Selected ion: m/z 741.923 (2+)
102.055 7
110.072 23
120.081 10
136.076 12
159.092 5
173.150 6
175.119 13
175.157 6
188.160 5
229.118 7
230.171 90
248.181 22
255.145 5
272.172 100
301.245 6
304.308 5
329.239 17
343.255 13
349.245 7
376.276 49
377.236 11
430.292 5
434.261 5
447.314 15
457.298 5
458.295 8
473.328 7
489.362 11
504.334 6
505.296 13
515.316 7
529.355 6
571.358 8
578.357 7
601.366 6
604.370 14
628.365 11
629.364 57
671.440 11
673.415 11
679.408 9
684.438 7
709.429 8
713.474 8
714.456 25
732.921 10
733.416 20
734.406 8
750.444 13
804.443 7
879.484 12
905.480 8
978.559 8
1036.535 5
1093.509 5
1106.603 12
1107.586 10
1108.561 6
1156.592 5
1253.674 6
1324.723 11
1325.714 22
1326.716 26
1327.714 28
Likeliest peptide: (tmt)-FGAVEATMAK(tmt) (prob. 0.99)
Intensity explained: 38%
Cleavages seen: 9 of 9
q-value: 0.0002
Labelled peaks:
- whole tag, 230.171
- y1, 376.276
- b5, 733.416
- y2, 447.314
- b4, 604.370
- y5, 750.444
- b3, 505.296
- y6, 879.484
- y9, 1106.603
- b1, 377.236
- b9, 1107.586
- immonium F, 120.081
- prec-H2O(2+), 732.921
- y4, 679.408
- y7, 978.559
- b7, 905.480
- y3, 578.357
- b6, 804.443
- immonium E, 102.055
- a1, 349.245
- b8, 1036.535
- b2, 434.261
- y2-NH3, 430.292

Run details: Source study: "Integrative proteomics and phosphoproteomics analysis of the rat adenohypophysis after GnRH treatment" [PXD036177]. The sample originates from Rattus norvegicus. The sample: material: adenohypophysis; multiplexed conditions: negative control and GnRH (gonadorelin) treated. Proteins were digested with trypsin. MS/MS on Q Exactive HF, fragmentation by HCD.